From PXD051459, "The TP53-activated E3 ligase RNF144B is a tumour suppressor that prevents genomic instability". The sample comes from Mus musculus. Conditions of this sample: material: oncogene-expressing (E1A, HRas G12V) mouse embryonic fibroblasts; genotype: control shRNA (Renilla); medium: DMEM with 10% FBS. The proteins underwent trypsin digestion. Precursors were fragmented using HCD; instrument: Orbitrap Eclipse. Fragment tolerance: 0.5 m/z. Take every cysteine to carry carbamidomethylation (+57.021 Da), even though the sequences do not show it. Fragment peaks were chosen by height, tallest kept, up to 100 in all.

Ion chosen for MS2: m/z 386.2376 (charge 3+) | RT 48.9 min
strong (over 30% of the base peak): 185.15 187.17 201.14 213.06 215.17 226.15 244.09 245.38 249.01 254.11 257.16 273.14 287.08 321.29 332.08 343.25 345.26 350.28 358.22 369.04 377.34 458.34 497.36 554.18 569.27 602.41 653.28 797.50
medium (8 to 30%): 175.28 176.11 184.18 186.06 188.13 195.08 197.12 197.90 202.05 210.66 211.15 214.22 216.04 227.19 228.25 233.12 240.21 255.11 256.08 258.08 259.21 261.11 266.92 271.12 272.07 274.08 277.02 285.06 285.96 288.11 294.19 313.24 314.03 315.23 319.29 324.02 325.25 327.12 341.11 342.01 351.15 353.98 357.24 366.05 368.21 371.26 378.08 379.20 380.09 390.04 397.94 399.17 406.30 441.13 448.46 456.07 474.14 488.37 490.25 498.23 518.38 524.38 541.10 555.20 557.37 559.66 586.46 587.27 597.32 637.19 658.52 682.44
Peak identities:
mz,ion
175.28,y1
345.26,y3 or b3
350.28,y6++ or b6++
458.34,y4 or b4
586.46,b5
Shortlist:
- RGMIQLIVAR 99%
PTMs: none
Monoisotopic mass: 1155.6910 Da
Explained intensity: 7%
Backbone bonds with an ion: 2 of 9
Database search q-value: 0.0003
Protein: Partitioning defective 3 homolog (Pard3, Q99NH2)
Organism: Mus musculus